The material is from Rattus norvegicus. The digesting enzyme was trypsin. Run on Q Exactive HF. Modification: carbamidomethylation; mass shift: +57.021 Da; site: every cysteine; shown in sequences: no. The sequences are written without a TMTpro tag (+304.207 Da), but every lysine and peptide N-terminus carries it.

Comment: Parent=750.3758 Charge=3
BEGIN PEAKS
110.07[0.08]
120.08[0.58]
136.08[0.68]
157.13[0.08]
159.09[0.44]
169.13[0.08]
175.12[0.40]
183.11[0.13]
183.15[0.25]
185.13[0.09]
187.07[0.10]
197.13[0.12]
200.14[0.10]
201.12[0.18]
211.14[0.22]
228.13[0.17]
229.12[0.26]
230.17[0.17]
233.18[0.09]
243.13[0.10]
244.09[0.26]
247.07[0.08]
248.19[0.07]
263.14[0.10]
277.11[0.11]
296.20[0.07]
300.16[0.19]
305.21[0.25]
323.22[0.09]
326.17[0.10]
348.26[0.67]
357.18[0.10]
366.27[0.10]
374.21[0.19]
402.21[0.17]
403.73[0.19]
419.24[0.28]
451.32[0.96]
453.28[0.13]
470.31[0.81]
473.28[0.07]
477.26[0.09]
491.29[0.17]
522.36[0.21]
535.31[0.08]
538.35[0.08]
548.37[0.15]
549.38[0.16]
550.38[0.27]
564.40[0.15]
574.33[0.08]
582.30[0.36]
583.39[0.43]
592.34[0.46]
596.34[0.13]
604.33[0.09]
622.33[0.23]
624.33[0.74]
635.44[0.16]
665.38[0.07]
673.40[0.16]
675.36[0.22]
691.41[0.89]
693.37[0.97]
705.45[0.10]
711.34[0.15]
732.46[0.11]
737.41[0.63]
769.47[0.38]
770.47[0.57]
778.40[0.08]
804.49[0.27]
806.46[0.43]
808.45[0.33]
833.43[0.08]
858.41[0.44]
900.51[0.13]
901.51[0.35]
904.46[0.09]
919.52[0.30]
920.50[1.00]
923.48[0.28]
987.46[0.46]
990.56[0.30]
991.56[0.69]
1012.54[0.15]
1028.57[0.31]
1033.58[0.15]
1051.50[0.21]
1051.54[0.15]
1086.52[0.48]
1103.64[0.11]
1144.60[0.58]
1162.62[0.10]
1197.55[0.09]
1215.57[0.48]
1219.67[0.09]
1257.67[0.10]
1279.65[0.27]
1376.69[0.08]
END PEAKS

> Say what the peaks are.
- imm F, 120.08
- imm Y, 136.08
- y2-NH3, 247.07
- intact tag, 305.21
- b2, 477.26
- a3, 596.34
- b3, 624.33
- b4, 737.41
- b5, 808.45
- b6, 923.48
- b7, 1051.54
- b9, 1279.65
- b10, 1376.69

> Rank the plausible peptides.
1. DGFLADQLDPIYVAYNM	0.99

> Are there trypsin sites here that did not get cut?
Missed cleavages: none.

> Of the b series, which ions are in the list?
b2, b3, b4, b5, b6, b7, b9 and b10.